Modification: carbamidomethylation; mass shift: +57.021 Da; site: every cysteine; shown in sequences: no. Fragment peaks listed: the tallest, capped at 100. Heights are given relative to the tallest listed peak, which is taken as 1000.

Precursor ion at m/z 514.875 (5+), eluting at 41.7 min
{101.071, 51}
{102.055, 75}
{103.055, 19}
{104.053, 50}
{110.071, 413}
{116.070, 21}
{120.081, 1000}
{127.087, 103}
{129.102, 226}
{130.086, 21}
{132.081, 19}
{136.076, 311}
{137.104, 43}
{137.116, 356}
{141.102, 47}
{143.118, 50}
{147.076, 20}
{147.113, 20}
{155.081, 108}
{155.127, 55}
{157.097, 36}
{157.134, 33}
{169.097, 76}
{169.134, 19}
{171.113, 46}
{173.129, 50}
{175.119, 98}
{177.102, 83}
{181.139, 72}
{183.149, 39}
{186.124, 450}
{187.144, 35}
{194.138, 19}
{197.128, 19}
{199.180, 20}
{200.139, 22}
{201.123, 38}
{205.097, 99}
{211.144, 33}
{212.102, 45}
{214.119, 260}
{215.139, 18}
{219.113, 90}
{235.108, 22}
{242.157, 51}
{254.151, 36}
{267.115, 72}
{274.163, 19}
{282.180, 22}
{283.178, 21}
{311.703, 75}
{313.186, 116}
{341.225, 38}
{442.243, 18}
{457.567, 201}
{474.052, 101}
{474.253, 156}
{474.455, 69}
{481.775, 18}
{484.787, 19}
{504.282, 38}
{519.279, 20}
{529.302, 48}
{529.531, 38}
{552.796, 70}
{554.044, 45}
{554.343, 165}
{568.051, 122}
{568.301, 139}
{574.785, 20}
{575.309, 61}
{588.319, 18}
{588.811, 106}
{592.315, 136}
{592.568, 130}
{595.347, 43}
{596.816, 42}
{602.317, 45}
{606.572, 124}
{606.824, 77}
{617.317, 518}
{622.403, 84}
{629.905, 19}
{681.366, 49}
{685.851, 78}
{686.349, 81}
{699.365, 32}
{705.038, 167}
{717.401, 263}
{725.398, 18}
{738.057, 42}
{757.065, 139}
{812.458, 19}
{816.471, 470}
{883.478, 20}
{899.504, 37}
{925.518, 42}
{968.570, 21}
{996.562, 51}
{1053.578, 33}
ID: FGPGVAFRAPSIHGGSGGRGVSVSSAR (high)
Formula: C111H176N38O33; Calculated monoisotopic mass: 2569.3262 Da; Share of listed intensity explained: 39%; Cleavages seen: 10 of 26; Protein's organism: Homo sapiens; Observed mass: 2569.339 Da; Order not fixed by the main ion series: F1-G2, F7-I12, G15-S22, V23-A26
Ion assignments:
110.071  immonium H
120.081  immonium F
175.119  y1
177.102  a2
205.097  b2
212.102  internal GPG
254.151  internal PGV
457.567  y15+++
474.052  y25^5
474.253  y25^5 iso1
474.455  y25^5 iso2
519.279  y5
588.319  y6-H2O
588.811  y13++
592.315  b12-NH3++
617.317  y14++
681.366  y21+++
685.851  y15++
686.349  y15++ iso1
705.038  y22+++
738.057  y23+++
757.065  y24+++

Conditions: The material is from Homo sapiens. Sample details: strain: MCF-7; material: cell lysate; method: SILAC, Q Exactive; silac pair: MCF-7 vs MCF-7 control. Cleavage enzyme: trypsin. The method of fragmentation was HCD.